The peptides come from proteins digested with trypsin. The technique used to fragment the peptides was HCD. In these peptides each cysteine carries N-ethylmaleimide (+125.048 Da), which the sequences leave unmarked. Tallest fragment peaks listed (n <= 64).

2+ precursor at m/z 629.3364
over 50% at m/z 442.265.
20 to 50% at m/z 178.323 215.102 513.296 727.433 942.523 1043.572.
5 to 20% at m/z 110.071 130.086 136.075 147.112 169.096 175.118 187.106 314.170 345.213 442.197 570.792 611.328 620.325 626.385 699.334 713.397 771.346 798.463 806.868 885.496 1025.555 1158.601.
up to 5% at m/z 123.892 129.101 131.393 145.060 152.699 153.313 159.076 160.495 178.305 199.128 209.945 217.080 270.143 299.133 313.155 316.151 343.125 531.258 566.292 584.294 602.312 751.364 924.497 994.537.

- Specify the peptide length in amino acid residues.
  13 residues long.

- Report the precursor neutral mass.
  1256.658 Da [(m/z − 1.00728) × 2].

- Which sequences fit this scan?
  VDTGSATLAPPTK 0.99

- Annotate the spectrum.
  442.265: y4, 513.296: y5, 1043.572: y11, 215.102: b2, 727.433: y7, 942.523: y10, 885.496: y9, 798.463: y8, 1158.601: y12, 187.106: a2, 345.213: y3, 626.385: y6, 620.325: prec-18(2+), 442.197: b5-18, 147.112: y1, 169.096: internal AP, 130.086: y1-17, 570.792: y12-18(2+), 1025.555: y11-18, 924.497: y10-18, 316.151: b3, 159.076: internal TG, 217.080: internal DT, 145.060: internal GS, 129.101: y1-18

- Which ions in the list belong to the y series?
  y1, y3, y4, y5, y6, y7, y8, y9, y10, y11 and y12.